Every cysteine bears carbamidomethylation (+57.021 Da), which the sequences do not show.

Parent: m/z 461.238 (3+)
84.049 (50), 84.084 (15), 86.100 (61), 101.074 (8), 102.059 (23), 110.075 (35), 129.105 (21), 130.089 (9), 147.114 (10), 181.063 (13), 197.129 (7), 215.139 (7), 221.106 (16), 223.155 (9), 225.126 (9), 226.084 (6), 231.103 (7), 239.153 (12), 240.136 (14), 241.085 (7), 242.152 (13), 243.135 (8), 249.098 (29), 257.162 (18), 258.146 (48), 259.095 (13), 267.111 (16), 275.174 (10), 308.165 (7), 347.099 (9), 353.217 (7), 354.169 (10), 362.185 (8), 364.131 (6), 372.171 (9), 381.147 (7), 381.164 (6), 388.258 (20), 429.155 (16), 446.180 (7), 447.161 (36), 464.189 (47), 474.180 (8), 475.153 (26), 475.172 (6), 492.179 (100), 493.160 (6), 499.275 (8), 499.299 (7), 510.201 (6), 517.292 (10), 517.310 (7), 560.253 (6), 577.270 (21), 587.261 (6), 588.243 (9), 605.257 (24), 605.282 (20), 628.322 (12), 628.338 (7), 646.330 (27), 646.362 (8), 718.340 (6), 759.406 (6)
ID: ENEHIIEELQK - 99%
Modified residues: none; Elemental formula: C59H96N16O22; Calculated mass: 1380.6885 Da; Matched intensity: 34%; Bonds covered: 6 of 10; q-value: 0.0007; Measured neutral mass: 1380.692 Da; Residues whose order the peaks leave open: E1-H4
Marked peaks: immonium H = 110.075, y1-NH3 = 130.089, y1 = 147.114, b2-H2O = 226.084, y2-H2O = 257.162, y2-NH3 = 258.146, y2 = 275.174, y3 = 388.258, b4-H2O = 492.179, b4-NH3 = 493.160, y4-H2O = 499.299, b4 = 510.201, y4 = 517.292, b5-H2O = 605.257, y5-H2O = 628.322, y5 = 646.330, b6-H2O = 718.340

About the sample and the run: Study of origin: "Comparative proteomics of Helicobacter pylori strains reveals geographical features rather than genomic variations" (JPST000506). Experimental condition: organism: Helicobacter pylori. Proteins were proteolysed with trypsin.